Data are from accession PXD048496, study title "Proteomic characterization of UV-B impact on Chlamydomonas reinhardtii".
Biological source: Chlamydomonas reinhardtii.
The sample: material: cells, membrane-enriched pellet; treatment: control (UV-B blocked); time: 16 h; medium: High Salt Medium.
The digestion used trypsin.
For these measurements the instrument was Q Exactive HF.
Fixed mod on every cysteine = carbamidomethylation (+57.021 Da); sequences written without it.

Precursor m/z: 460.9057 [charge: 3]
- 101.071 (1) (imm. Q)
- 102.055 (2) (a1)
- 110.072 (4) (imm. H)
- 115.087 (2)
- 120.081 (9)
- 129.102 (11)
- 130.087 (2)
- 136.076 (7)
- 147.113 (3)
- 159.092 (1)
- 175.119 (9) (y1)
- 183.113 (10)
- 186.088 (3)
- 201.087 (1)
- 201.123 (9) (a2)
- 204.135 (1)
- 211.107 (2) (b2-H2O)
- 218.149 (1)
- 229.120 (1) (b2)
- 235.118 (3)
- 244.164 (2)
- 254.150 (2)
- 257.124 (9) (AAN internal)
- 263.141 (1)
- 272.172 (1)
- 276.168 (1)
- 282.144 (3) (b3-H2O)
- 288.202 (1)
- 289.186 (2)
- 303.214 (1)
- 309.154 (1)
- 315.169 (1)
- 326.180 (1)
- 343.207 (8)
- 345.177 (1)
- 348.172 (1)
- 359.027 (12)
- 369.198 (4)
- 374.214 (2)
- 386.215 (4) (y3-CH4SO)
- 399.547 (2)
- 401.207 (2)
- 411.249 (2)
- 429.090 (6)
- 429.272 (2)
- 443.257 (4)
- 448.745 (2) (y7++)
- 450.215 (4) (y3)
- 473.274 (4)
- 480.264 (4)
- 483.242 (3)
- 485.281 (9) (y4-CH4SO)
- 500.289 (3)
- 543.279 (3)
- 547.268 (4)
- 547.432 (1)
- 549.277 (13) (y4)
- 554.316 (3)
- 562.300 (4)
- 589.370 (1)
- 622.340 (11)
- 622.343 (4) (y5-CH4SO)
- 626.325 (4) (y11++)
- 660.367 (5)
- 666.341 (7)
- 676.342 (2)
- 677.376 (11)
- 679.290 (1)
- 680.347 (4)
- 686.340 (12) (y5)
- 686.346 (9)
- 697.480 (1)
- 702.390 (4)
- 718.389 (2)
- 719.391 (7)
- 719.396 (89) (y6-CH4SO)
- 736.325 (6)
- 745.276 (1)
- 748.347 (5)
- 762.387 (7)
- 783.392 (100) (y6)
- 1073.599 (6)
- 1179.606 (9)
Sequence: EVAANLPHVM(ox)QR
Assignment confidence: 99%
Calculated monoisotopic mass: 1379.6980 Da | Precursor error: -2.0 ppm | Cleavages seen: 8 of 11 | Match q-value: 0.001 | From protein: NADH:ubiquinone oxidoreductase 20,9 kD-like subunit (CHLRE_06g267200v5, Q6UP28) | Protein positions: 107-118 | Organism: Chlamydomonas reinhardtii | Order not fixed by the main ion series: A3-N5, M10-Q11